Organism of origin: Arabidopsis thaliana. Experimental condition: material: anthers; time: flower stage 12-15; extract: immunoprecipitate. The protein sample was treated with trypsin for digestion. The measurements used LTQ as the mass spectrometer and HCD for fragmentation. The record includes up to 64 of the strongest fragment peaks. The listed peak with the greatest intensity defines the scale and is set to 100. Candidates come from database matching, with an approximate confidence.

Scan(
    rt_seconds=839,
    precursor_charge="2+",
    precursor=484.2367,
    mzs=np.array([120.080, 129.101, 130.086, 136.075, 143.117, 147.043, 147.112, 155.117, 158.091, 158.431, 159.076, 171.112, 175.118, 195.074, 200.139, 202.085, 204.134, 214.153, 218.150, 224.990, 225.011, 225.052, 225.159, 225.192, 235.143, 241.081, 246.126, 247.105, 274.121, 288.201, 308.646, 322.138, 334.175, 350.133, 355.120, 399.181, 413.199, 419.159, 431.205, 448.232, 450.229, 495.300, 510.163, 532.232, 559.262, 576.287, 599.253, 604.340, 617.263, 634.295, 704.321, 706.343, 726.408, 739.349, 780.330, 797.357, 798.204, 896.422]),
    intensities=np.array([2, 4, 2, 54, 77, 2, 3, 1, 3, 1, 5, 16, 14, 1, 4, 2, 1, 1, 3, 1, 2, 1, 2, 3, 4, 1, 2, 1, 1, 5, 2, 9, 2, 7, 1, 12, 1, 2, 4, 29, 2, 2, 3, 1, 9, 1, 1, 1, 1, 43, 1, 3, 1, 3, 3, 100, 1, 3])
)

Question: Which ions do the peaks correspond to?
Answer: [(175.118, "y1"), (288.201, "y2"), (448.232, "y3"), (634.295, "y4"), (797.357, "y5"), (399.181, "y5(2+)"), (896.422, "y6"), (171.112, "b2"), (334.175, "b3"), (158.091, "y1-17"), (431.205, "y3-17"), (617.263, "y4-17"), (308.646, "y4-18(2+)"), (780.330, "y5-17"), (143.117, "a2"), (246.126, "int(C[Carbamidomethyl]L-28)"), (274.121, "int(C[Carbamidomethyl]L)"), (322.138, "int(YE[Carbamidomethyl]-28)"), (350.133, "int(YE[Carbamidomethyl])"), (510.163, "int(YE[Carbamidomethyl]C[Carbamidomethyl])"), (136.075, "immonium Y")]

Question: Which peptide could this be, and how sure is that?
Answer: {"AVYE[Carbamidomethyl]C[Carbamidomethyl]LR": "90%"}

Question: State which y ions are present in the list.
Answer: y1, y2, y3, y4, y5 and y6.

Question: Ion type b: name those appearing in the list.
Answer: b2 and b3.